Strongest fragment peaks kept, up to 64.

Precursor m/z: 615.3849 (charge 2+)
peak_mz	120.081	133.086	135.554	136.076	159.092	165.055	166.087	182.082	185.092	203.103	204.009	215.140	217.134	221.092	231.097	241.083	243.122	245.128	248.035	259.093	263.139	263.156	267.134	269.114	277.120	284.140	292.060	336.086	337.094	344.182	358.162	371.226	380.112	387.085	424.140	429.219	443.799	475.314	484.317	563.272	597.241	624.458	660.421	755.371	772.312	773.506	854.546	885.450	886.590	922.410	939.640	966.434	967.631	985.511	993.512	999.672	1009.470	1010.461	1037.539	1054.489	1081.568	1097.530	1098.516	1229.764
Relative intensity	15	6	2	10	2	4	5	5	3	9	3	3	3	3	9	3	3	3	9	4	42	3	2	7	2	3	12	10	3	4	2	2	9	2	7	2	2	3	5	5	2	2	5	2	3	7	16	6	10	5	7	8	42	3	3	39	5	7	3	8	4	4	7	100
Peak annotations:
- immonium F, 120.081
- y1, 166.087
- a2, 203.103
- b2, 231.097
- y2-H2O, 245.128
- y2, 263.139
- b3, 344.182
- y7++, 443.799
- b8-H2O++, 475.314
- b8++, 484.317
- y5, 660.421
- y6, 773.506
- b7, 854.546
- y7, 886.590
- a8, 939.640
- b8, 967.631
- y8, 999.672
- prec, 1229.764
Interpretation: TELLIRKLPF (confidence 99%)
Modifications: none
Error: +0.7 ppm
Matched intensity: 61%
Cleavages seen: 7 of 9
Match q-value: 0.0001

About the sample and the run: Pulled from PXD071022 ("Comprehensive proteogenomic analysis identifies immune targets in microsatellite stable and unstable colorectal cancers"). Organism: Homo sapiens. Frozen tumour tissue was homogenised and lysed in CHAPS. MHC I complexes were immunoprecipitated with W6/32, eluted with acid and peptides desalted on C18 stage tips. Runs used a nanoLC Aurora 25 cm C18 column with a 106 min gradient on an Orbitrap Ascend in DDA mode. Enzyme: none (no digestion step). Spectra from Orbitrap Ascend.